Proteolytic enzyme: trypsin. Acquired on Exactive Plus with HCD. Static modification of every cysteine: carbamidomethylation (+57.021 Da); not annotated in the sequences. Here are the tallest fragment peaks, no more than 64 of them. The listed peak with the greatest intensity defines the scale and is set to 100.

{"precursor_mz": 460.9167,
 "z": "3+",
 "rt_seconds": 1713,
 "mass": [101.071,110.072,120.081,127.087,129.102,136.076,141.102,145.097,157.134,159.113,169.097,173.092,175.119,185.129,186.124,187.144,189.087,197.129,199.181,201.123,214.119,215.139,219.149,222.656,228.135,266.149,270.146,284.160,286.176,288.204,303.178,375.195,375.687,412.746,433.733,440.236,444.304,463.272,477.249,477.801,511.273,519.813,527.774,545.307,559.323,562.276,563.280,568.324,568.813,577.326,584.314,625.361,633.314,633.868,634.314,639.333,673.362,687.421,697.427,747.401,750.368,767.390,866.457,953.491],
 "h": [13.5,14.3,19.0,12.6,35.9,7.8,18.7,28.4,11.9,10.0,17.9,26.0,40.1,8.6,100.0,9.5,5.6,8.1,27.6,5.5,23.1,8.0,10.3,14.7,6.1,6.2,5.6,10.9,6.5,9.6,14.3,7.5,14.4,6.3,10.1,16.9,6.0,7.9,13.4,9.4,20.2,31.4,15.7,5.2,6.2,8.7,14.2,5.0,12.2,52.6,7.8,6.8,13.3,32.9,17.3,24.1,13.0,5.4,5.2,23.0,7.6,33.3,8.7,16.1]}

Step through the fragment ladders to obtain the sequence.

The neutral mass of the precursor (m/z 460.9167, 3+) is 1379.728 Da.

Reading from the C-terminal end, the y series starts at water plus a proton (19.018):
y1 175.119: +156.101 = R
y2 303.178: +128.059 = Q
y3 440.236: +137.058 = H
y4 511.273: +71.037 = A
y5 639.333: +128.060 = Q
y6 767.390: +128.057 = Q
y7 866.457: +99.067 = V
y8 953.491: +87.034 = S
Beyond the last y ion, up to the whole peptide (MH+): 427.24 = residues left unassigned

From these steps alone: (427.24 Da)SVQQAHQR.

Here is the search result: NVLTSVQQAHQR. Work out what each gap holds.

NVLT weighs 427.243, for the gap of 427.24.
Its calculated mass is 1379.727 Da, and the precursor gives 1379.728.

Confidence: near certain
Identified fragments: 175.119: y1, 303.178: y2, 440.236: y3, 511.273: y4, 639.333: y5, 767.390: y6, 866.457: y7, 433.733: y7 2+, 953.491: y8, 477.249: y8 2+, 527.774: y9 2+, 584.314: y10 2+, 214.119: b2, 750.368: y6-NH3, 375.687: y6-NH3 2+, 186.124: a2, 101.071: imm(Q), 110.072: imm(H)